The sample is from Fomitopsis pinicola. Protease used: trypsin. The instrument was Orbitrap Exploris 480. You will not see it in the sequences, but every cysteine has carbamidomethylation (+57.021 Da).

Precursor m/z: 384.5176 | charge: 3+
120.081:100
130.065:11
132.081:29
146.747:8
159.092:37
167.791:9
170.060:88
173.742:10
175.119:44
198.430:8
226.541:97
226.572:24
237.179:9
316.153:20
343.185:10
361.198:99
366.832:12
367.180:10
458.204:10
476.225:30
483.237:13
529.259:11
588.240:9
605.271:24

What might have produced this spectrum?
WREGFDWR - 0.99

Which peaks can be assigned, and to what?
  120.081 immonium F
  361.198 y2
  175.119 y1
  159.092 immonium W
  476.225 y3
  605.271 y4-18
  483.237 y7^2
  529.259 b4
  343.185 b2

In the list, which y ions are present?
y1, y2, y3 and y7.

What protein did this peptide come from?
Epoxide hydrolase N-terminal domain-containing protein (FOMPIDRAFT_1165064, S8E1H1, Fomitopsis schrenkii), residues 52 to 59.

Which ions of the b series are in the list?
b2 and b4.